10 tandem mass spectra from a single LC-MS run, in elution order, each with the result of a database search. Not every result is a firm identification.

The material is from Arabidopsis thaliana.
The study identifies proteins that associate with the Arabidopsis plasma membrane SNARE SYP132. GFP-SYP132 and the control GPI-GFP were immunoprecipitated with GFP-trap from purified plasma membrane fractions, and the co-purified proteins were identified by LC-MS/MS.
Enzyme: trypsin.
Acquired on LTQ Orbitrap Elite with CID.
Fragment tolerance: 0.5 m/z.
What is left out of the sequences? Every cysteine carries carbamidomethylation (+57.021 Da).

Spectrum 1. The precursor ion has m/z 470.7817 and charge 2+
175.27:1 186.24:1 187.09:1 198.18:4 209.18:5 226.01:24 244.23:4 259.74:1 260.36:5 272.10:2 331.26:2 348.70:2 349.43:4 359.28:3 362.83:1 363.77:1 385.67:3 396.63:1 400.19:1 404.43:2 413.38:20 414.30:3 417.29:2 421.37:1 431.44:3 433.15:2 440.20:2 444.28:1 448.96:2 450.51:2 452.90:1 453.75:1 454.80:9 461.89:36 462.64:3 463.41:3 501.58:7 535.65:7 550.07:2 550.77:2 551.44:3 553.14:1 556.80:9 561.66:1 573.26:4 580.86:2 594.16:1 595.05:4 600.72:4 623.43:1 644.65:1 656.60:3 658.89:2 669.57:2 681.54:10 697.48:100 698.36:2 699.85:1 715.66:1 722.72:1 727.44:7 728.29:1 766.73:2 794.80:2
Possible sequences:
1. DKPVGLGVR - 0.90
Monoisotopic mass: 939.5502 Da | Bond coverage: 4 of 8
Ions assigned: 226.01 b2-H2O+ | 244.23 b2+ | 349.43 y7++ | 413.38 y8++ | 461.89 parent-H2O++ | 501.58 y5+ | 697.48 y7+ | 698.36 y7+ isotope | 766.73 b8+

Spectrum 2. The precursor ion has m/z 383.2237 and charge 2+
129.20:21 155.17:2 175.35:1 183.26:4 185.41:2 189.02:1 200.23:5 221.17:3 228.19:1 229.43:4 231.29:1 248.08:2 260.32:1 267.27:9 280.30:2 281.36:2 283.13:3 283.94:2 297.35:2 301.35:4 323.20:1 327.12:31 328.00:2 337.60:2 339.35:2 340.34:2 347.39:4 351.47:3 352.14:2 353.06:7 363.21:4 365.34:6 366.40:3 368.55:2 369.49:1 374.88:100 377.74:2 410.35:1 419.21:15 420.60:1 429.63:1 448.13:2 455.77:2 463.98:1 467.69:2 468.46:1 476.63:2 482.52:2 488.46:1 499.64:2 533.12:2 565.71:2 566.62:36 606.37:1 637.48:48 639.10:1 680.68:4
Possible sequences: no confident match

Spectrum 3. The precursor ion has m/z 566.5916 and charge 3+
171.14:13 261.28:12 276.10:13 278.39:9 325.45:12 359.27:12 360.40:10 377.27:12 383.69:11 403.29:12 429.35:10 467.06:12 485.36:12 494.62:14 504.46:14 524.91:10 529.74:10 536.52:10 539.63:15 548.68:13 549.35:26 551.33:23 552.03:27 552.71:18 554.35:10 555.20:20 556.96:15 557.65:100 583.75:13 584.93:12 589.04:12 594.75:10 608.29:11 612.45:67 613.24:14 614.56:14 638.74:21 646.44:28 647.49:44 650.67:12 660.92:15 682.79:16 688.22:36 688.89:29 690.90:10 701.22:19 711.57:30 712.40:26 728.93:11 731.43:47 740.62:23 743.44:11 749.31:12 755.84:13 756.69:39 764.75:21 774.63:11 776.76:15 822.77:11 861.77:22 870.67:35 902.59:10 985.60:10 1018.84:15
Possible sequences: unassigned

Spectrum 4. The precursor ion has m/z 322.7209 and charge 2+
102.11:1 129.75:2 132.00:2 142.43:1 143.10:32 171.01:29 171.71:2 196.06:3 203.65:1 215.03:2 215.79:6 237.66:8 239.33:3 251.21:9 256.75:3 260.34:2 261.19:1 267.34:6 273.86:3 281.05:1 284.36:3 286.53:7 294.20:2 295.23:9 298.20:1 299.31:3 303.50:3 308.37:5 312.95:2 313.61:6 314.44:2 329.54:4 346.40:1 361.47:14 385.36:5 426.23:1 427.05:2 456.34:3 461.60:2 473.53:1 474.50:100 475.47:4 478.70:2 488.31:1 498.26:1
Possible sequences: not identified

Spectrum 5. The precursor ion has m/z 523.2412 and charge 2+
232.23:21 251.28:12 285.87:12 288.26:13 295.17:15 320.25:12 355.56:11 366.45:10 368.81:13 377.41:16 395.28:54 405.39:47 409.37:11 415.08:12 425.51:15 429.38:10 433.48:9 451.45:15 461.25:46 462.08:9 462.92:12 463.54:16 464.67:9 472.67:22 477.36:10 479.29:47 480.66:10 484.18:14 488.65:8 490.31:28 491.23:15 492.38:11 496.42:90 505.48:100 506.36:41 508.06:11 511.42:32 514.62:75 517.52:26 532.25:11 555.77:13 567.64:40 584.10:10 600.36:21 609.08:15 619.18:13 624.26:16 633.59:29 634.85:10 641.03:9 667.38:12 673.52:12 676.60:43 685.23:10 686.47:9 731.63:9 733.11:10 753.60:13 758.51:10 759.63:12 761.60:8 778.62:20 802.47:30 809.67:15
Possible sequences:
1. EYWATYGR - 0.80
Ions assigned: 232.23 y2+ | 395.28 y3+ | 461.25 b3-H2O+ | 462.08 b3-H2O+ isotope | 479.29 b3+ | 496.42 y4+ | 514.62 parent-H2O++ | 753.60 y6+

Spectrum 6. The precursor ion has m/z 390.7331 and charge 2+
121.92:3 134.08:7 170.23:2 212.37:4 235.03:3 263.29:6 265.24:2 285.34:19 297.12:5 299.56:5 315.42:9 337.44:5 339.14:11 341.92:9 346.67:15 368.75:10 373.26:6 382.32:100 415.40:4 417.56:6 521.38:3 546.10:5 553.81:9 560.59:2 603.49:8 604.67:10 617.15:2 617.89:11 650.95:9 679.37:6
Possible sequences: unidentified

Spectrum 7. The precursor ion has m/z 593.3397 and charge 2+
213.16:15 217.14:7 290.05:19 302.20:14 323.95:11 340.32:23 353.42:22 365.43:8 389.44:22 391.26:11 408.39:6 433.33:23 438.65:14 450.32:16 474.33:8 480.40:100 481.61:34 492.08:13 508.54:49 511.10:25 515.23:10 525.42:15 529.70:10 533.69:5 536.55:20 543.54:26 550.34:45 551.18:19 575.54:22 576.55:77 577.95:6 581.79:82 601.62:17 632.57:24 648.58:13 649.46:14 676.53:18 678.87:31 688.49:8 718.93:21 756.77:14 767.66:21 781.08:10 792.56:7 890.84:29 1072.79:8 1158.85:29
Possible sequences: unidentified

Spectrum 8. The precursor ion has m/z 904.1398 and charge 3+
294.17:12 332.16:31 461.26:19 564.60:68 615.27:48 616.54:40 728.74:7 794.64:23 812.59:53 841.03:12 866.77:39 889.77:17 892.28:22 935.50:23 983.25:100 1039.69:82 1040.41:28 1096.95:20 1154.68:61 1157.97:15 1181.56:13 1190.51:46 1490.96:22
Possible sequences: no confident match

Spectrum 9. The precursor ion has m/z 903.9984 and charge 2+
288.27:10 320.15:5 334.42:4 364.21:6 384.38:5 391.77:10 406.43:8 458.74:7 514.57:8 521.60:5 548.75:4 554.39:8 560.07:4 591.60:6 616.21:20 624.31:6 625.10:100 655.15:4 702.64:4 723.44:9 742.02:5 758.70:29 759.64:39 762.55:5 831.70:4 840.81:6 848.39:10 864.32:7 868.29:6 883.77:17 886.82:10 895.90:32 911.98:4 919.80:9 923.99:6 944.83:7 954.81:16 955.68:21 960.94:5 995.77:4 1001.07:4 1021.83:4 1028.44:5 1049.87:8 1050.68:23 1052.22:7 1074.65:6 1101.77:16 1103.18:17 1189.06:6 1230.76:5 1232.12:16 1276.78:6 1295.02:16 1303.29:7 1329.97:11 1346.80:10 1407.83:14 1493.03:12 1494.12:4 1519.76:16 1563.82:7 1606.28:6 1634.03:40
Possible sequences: none found

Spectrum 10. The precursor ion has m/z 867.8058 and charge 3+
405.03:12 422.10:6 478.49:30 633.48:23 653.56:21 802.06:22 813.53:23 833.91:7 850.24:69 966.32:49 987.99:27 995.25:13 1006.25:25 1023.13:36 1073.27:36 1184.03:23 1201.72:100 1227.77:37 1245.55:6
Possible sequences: no peptide assigned